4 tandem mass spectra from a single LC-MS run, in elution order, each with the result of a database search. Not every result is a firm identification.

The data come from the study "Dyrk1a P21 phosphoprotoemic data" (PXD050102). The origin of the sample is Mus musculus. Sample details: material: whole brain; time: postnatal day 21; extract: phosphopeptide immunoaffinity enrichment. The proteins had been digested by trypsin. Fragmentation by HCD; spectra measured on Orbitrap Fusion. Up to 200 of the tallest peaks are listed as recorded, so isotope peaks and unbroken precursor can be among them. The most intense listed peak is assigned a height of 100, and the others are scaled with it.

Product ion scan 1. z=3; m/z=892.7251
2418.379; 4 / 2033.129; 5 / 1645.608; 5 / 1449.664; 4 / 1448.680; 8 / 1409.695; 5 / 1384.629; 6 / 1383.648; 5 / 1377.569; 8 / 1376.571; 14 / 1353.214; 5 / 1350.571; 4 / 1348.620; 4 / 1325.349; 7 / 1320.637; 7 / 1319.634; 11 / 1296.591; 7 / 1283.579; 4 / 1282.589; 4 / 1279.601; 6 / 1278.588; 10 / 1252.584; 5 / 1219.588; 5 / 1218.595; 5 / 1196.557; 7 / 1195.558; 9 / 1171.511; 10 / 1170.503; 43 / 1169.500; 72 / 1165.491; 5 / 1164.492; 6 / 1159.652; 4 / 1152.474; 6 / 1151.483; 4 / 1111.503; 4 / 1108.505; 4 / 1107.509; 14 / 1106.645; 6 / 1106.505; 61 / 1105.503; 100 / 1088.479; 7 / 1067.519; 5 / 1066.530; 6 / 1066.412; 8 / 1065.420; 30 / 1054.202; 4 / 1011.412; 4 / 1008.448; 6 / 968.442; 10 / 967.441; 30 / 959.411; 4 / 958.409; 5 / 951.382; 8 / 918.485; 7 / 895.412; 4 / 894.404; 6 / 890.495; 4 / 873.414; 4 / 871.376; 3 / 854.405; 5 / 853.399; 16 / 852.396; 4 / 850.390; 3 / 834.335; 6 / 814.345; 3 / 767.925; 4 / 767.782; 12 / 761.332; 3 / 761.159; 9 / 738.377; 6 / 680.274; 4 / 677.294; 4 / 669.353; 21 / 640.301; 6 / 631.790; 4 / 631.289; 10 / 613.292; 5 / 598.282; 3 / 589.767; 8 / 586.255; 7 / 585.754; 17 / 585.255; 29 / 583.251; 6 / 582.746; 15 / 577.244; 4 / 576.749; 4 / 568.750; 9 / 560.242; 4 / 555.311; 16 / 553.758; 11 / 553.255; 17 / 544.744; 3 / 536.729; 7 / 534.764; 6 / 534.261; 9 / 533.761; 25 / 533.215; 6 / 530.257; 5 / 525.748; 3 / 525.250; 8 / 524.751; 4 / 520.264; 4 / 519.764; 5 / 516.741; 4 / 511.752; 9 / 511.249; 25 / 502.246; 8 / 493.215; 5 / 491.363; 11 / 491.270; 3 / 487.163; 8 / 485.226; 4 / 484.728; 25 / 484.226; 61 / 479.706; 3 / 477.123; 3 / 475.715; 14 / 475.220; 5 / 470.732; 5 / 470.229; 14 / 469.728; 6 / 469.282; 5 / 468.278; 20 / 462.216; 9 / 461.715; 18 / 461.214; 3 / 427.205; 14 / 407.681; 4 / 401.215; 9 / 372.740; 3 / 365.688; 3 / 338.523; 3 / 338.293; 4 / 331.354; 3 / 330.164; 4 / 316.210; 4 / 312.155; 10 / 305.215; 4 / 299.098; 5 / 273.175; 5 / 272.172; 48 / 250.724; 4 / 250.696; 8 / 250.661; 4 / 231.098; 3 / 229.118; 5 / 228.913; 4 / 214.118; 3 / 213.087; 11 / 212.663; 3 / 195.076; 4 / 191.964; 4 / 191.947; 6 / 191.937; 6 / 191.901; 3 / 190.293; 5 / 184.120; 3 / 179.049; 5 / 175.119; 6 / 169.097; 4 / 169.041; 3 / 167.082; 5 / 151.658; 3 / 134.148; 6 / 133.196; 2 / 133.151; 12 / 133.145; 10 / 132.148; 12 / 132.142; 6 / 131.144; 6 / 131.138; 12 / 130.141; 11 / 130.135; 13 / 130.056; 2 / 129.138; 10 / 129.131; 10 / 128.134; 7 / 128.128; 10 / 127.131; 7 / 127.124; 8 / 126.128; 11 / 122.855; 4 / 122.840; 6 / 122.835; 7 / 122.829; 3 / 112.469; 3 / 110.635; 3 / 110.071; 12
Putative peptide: [+304.2071]-YSNS[+79.9663]DNVETIPNSGHM[+15.9949]EEPR
ID confidence: almost certain
Taxon: Mus musculus; Observed mass: 2675.153 Da; Order not shown by the fragments: S4-D5, E8-T9
Annotated peaks: 110.071 [imm H], 126.128 [reporter], 127.124 [reporter], 127.131 [reporter], 128.128 [reporter], 128.134 [reporter], 129.131 [reporter], 129.138 [reporter], 130.135 [reporter], 130.141 [reporter], 131.138 [reporter], 131.144 [reporter], 132.142 [reporter], 132.148 [reporter], 133.145 [reporter], 133.151 [reporter], 134.148 [reporter], 175.119 [y1], 272.172 [y2], 273.175 [y2 13C], 305.215 [whole tag], 312.155 [internal VET-H2O], 330.164 [internal VET], 401.215 [y3], 407.681 [y6++], 468.278 [b1], 469.282 [b1 13C], 479.706 [y8++], 493.215 [internal PNSGH], 530.257 [y4], 536.729 [y9++], 553.255 [y10-CH4SO++], 553.758 [y10-CH4SO++ 13C], 555.311 [b2], 585.255 [y10++], 585.754 [y10++ 13C], 586.255 [y10++ 13C2], 613.292 [y5-CH4SO], 669.353 [b3], 677.294 [y5], 738.377 [b4-H3PO4], 814.345 [y6], 853.399 [b5-H3PO4], 854.405 [b5-H3PO4 13C], 871.376 [y7], 894.404 [y8-CH4SO], 895.412 [y8-CH4SO 13C], 951.382 [b5], 958.409 [y8], 959.411 [y8 13C], 967.441 [b6-H3PO4], 968.442 [b6-H3PO4 13C], 1008.448 [y9-CH4SO], 1065.420 [b6], 1105.503 [y10-CH4SO], 1106.505 [y10-CH4SO 13C], 1107.509 [y10-CH4SO 13C2], 1108.505 [y10-CH4SO 13C3], 1151.483 [y10-H2O], 1152.474 [y10-NH3], 1164.492 [b7], 1165.491 [b7 13C], 1169.500 [y10], 1170.503 [y10 13C], 1171.511 [y10 13C2], 1195.558 [b8-H3PO4], 1196.557 [b8-H3PO4 13C], 1218.595 [y11-CH4SO], 1219.588 [y11-CH4SO 13C], 1282.589 [y11], 1319.634 [y12-CH4SO], 1320.637 [y12-CH4SO 13C], 1376.571 [b9-H2O], 1377.569 [b9-H2O 13C], 1409.695 [b10-H3PO4], 1448.680 [y13-CH4SO]

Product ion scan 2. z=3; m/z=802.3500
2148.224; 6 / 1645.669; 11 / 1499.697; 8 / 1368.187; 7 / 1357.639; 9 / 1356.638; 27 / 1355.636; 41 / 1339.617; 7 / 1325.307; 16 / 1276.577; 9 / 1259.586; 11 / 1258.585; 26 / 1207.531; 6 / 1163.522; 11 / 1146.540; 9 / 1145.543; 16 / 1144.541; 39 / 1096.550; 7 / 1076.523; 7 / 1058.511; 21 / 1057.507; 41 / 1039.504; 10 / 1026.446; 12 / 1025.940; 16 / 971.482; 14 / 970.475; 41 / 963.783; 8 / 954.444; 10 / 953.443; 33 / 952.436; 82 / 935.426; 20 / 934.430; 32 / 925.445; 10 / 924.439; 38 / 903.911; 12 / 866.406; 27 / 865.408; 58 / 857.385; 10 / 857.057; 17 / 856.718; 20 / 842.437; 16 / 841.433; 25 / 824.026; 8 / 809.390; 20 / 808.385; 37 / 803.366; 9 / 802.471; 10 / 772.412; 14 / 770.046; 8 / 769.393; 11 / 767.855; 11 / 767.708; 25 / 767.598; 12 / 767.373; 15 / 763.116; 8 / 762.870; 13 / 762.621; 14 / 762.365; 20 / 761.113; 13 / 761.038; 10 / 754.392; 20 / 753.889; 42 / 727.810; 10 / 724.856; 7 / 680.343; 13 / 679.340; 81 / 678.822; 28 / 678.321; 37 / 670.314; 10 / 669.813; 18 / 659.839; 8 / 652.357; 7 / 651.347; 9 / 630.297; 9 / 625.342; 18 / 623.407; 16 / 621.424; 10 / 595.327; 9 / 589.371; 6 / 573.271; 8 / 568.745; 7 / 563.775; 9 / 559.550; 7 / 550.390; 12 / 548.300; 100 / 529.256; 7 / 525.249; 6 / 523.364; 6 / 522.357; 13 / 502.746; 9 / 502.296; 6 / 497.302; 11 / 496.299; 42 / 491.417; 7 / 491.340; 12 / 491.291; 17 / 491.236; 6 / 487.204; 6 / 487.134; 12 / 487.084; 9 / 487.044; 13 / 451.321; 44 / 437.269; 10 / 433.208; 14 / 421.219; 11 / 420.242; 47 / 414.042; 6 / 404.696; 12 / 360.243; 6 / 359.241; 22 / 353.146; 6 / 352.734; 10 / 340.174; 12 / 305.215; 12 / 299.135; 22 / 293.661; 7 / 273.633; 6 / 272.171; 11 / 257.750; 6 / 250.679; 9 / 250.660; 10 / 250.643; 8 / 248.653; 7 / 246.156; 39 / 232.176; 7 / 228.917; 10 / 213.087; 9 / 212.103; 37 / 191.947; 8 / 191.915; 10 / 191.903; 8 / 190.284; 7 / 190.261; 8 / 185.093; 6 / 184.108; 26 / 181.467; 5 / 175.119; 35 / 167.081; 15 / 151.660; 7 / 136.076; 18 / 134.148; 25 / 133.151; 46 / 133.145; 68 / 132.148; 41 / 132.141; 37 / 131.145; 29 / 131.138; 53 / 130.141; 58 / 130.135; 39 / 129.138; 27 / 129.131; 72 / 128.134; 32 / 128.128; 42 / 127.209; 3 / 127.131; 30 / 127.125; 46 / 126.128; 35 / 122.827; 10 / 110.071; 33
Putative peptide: [+304.2071]-DQMEGSPNSSES[+79.9663]FEHIAR
ID confidence: almost certain
Taxon: Mus musculus; Observed mass: 2404.028 Da; Order not shown by the fragments: P7-N8, S9-S12
Annotated peaks: 110.071 [imm H], 126.128 [reporter], 127.125 [reporter], 127.131 [reporter], 128.128 [reporter], 128.134 [reporter], 129.131 [reporter], 129.138 [reporter], 130.135 [reporter], 130.141 [reporter], 131.138 [reporter], 131.145 [reporter], 132.141 [reporter], 132.148 [reporter], 133.145 [reporter], 133.151 [reporter], 134.148 [reporter], 167.081 [internal SP-H2O], 175.119 [y1], 184.108 [internal PN-CO], 185.093 [internal SP], 212.103 [internal PN], 246.156 [y2], 248.653 [y4++], 299.135 [internal SPN], 305.215 [whole tag], 359.241 [y3], 360.243 [y3 13C], 420.242 [b1], 421.219 [y7-H3PO4++], 496.299 [y4], 497.302 [y4 13C], 529.256 [y9-H3PO4++], 548.300 [b2], 625.342 [y5], 651.347 [a3], 678.321 [y12-H3PO4++], 678.822 [y12-H3PO4++ 13C], 679.340 [b3], 680.343 [b3 13C], 772.412 [y6], 808.385 [b4], 809.390 [b4 13C], 841.433 [y7-H3PO4], 842.437 [y7-H3PO4 13C], 865.408 [b5], 866.406 [b5 13C], 924.439 [a6], 925.445 [a6 13C], 934.430 [b6-H2O], 935.426 [b6-H2O 13C], 952.436 [b6], 953.443 [b6 13C], 954.444 [b6 13C2], 970.475 [y8-H3PO4], 971.482 [y8-H3PO4 13C], 1057.507 [y9-H3PO4], 1058.511 [y9-H3PO4 13C], 1144.541 [y10-H3PO4], 1145.543 [y10-H3PO4 13C], 1146.540 [y10-H3PO4 13C2], 1163.522 [b8], 1258.585 [y11-H3PO4], 1259.586 [y11-H3PO4 13C], 1355.636 [y12-H3PO4], 1356.638 [y12-H3PO4 13C], 1357.639 [y12-H3PO4 13C2], 1499.697 [y14-H3PO4]

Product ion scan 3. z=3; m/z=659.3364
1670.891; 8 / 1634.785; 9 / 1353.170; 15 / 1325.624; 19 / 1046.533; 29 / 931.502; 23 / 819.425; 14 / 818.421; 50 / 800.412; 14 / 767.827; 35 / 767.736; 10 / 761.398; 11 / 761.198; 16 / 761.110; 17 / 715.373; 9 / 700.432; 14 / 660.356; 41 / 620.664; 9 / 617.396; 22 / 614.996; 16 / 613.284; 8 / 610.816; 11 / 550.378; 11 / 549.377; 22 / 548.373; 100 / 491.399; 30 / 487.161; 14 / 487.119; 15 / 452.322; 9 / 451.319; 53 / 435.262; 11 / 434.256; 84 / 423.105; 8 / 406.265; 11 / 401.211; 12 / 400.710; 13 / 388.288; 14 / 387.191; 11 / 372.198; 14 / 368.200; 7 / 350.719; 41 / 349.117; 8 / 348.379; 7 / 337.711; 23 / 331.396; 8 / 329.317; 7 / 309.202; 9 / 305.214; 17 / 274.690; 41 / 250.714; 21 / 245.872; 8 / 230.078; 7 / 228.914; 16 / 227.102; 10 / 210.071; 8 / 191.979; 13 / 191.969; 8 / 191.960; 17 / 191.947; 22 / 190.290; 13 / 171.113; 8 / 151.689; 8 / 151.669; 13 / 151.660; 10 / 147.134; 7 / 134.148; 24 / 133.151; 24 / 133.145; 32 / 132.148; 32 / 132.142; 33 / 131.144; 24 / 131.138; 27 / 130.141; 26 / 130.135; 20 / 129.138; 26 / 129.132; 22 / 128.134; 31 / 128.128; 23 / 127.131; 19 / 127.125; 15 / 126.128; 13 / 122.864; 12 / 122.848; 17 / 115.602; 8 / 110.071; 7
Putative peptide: [+304.2071]-EPETGLDNTS[+79.9663]PK[+304.2071]
ID confidence: almost certain
Taxon: Mus musculus; Observed mass: 1974.987 Da; Order not shown by the fragments: P2-T4, N8-T9
Annotated peaks: 126.128 [reporter], 127.125 [reporter], 127.131 [reporter], 128.128 [reporter], 128.134 [reporter], 129.132 [reporter], 129.138 [reporter], 130.135 [reporter], 130.141 [reporter], 131.138 [reporter], 131.144 [reporter], 132.142 [reporter], 132.148 [reporter], 133.145 [reporter], 133.151 [reporter], 134.148 [reporter], 171.113 [internal GL], 227.102 [internal PE], 230.078 [internal DN], 274.690 [y2++], 305.214 [whole tag], 309.202 [y3-H3PO4++], 406.265 [a1], 434.256 [b1], 435.262 [b1 13C], 451.319 [y1], 452.322 [y1 13C], 548.373 [y2], 549.377 [y2 13C], 550.378 [y2 13C2], 613.284 [internal PETGLD], 617.396 [y3-H3PO4], 715.373 [y3], 761.398 [b4], 800.412 [b5-H2O], 818.421 [b5], 819.425 [b5 13C], 931.502 [b6], 1046.533 [b7]

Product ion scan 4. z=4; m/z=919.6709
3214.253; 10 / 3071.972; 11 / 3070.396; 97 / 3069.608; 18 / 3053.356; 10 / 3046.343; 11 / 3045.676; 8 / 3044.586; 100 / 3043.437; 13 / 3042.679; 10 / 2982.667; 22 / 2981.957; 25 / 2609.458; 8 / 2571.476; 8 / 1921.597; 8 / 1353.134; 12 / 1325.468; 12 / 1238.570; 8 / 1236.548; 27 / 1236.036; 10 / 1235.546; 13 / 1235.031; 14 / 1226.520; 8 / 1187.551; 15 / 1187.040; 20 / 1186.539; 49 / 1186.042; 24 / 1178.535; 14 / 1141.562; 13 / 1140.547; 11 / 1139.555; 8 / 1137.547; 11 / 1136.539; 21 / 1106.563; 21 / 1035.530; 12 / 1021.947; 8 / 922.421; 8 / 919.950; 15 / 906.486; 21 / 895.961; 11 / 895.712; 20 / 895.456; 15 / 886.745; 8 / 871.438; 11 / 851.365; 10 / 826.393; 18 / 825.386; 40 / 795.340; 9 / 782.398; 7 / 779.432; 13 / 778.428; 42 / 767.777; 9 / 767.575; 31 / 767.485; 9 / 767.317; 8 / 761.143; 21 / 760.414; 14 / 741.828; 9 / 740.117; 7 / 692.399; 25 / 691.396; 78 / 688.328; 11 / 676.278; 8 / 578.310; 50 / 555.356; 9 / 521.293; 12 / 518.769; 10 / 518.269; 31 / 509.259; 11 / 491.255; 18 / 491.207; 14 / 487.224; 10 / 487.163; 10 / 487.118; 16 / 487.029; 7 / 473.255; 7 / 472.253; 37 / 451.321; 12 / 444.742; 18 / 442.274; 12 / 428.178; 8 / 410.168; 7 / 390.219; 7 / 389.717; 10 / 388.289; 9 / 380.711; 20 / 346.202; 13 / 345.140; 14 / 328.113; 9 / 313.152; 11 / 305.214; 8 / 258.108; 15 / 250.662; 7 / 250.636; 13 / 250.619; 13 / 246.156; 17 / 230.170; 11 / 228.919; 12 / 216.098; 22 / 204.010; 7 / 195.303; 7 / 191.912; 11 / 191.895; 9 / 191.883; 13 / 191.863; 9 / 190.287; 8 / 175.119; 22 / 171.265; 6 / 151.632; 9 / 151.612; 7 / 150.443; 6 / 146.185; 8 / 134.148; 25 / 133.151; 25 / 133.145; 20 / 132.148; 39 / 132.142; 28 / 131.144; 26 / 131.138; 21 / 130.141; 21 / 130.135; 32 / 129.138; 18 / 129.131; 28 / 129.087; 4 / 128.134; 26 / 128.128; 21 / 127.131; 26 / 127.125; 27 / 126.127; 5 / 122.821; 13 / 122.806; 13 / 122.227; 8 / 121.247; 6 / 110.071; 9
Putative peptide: [+304.2071]-SEGLSQEATPSQDLIQHSC[+57.0215]S[+79.9663]PVDHSEPEAR
ID confidence: more likely than not
Runners-up: [+304.2071]-SEGLSQEATPSQDLIQHS[+79.9663]C[+57.0215]SPVDHSEPEAR [less likely]
The peaks do not settle the modification site.
Taxon: Mus musculus; Observed mass: 3674.654 Da
Annotated peaks (top candidate): 110.071 [imm H], 126.127 [reporter], 127.125 [reporter], 127.131 [reporter], 128.128 [reporter], 128.134 [reporter], 129.131 [reporter], 129.138 [reporter], 130.135 [reporter], 130.141 [reporter], 131.138 [reporter], 131.144 [reporter], 132.142 [reporter], 132.148 [reporter], 133.145 [reporter], 133.151 [reporter], 134.148 [reporter], 175.119 [y1], 246.156 [y2], 305.214 [whole tag], 313.152 [internal PSQ], 345.140 [internal SQE], 428.178 [internal PSQD], 472.253 [y4], 473.255 [y4 13C], 521.293 [b2], 578.310 [b3], 688.328 [y6], 691.396 [b4], 692.399 [b4 13C], 760.414 [b5-H2O], 778.428 [b5], 779.432 [b5 13C], 795.340 [y14-H3PO4++], 825.386 [y7], 826.393 [y7 13C], 906.486 [b6], 1035.530 [b7], 1106.563 [b8], 1136.539 [y10], 1137.547 [y10 13C], 1186.042 [y21-H3PO4++], 1186.539 [y21-H3PO4++ 13C], 1187.040 [y21-H3PO4++ 13C2], 1187.551 [y21-H3PO4++ 13C3], 1226.520 [y21-NH3++], 1235.031 [y21++]